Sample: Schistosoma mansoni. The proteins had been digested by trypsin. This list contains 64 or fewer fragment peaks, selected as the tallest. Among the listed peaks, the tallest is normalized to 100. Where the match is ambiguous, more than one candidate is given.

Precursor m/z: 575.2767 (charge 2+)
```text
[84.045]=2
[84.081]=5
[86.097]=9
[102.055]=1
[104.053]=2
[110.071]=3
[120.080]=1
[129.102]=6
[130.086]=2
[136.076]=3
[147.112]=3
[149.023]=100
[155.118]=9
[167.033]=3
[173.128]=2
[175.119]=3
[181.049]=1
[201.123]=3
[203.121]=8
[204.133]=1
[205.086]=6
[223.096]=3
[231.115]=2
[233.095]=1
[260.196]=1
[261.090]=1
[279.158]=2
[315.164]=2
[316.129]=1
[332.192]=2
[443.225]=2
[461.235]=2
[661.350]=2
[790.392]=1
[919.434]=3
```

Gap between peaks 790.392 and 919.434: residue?
Here the gap is 129.042, a match for glutamate (E) with its residue mass of 129.043.

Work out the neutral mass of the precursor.
The neutral mass is 1148.539 Da, from (m/z − 1.00728) × 2.

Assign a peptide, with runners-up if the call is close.
VMEESIEQGK [almost certain]

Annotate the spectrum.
{"147.112": "y1", "204.133": "y2", "332.192": "y3", "461.235": "y4", "661.350": "y6", "790.392": "y7", "919.434": "y8", "231.115": "b2", "129.102": "y1-H2O", "130.086": "y1-NH3", "315.164": "y3-NH3", "443.225": "y4-H2O", "203.121": "a2", "84.045": "immonium E-H2O", "84.081": "immonium K-NH3", "86.097": "immonium L/I", "102.055": "immonium E", "104.053": "immonium M"}